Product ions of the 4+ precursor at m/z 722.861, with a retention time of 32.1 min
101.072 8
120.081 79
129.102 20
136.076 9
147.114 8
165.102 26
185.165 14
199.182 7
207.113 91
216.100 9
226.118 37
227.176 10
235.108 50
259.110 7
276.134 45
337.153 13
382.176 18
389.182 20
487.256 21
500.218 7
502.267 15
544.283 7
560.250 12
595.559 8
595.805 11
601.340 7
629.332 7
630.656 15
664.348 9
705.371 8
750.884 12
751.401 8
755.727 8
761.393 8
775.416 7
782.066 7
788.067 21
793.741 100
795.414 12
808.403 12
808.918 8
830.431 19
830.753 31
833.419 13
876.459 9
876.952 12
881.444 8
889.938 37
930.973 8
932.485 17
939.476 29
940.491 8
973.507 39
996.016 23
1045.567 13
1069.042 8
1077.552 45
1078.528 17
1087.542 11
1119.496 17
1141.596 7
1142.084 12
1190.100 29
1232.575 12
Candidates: {"SFFQPQYLVYDKDGLNPTASRENAK": "near certain"}
Modifications: none; Explained intensity: 68%; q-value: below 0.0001; Protein match: TonB-dependent receptor plug (Celly_2491, F0RI27); Position in protein: 461-485; Taxon: Cellulophaga lytica; Precursor neutral mass: 2887.415 Da
Fragment annotation:
mz,ion
147.11,y1
775.42,y7
876.46,y8
973.51,y9
487.26,y9(2+)
1087.54,y10
544.28,y10(2+)
629.33,y12(2+)
750.88,y14(2+)
808.40,y15(2+)
889.94,y16(2+)
939.48,y17(2+)
996.02,y18(2+)
664.35,y18(3+)
1077.55,y19(2+)
1141.60,y20(2+)
761.39,y20(3+)
1190.10,y21(2+)
793.74,y21(3+)
235.11,b2
382.18,b3
129.10,y1-H2O
930.97,y17-NH3(2+)
1069.04,y19-NH3(2+)
207.11,a2
226.12,internal QP
276.13,internal FQ
389.18,internal PQY
502.27,internal PQYL
601.34,internal PQYLV
101.07,Imm-Q
120.08,Imm-F
136.08,Imm-Y

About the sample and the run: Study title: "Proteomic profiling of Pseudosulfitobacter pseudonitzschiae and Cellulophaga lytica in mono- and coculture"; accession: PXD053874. Species listed for the study: Cellulophaga lytica and Pseudosulfitobacter pseudonitzschiae. Conditions of this sample: material: cells from agar colonies; medium: RMAR agar (1.2% agar). The protein sample was treated with trypsin for digestion. MS instrument: Orbitrap Exploris 480 | fragmentation: HCD.